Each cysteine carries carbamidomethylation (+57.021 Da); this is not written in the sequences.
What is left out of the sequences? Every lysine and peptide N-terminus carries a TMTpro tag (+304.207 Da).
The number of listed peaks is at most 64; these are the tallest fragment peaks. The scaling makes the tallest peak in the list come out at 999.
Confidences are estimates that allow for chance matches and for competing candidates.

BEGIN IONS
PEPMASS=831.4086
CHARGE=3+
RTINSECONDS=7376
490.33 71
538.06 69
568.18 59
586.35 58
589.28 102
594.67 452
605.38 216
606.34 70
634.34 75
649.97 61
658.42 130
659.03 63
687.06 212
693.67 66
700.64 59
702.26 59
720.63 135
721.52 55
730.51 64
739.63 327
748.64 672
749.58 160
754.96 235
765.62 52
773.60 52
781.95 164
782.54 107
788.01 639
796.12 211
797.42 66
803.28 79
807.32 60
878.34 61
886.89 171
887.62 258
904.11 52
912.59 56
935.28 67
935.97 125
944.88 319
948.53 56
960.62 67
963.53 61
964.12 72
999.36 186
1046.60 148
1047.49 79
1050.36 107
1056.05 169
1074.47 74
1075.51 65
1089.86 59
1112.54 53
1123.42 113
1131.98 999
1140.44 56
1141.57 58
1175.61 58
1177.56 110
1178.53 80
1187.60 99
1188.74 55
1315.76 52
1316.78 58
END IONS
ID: TDLNPDNLQGGDDLDPNYVL - probable, 90%
PTMs: only the fixed ones
Calculated monoisotopic mass: 2491.2039 Da
Precursor error: +0.0 ppm
Explained intensity: 49%
Cleavages seen: 11 of 19
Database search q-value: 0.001
Species: Mus musculus
Peptide ends: one end was not made by the enzyme
Interpreted peaks: 605.38 -> y5, 948.53 -> y8, 1177.56 -> y11, 634.34 -> b3, 748.64 -> b4, 960.62 -> b6, 1187.60 -> b8, 594.67 -> b8(2+), 1315.76 -> b9, 687.06 -> b10(2+), 886.89 -> b14(2+), 944.88 -> b15(2+), 1050.36 -> b17(2+), 1131.98 -> b18(2+), 490.33 -> y4-H2O, 730.51 -> b4-H2O, 720.63 -> y6 or a4, 1046.60 -> y9-NH3 or a7, 606.34 -> y5 iso1, 749.58 -> b4 iso1, 1178.53 -> y11 iso1, 1188.74 -> b8 iso1

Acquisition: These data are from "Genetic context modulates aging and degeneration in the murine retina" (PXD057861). Derived from Mus musculus. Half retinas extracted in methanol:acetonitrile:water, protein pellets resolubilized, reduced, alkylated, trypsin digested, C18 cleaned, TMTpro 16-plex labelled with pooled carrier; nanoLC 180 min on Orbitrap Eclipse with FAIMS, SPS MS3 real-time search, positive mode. Experimental condition: material: retina; mixed conditions: nine mouse strains at 4, 12 and 18 months, both sexes, plus pooled carrier channel. Digestion was done with trypsin. Instrument = Orbitrap Eclipse; fragmentation = CID. Expect fragment mass errors of up to 0.5 m/z.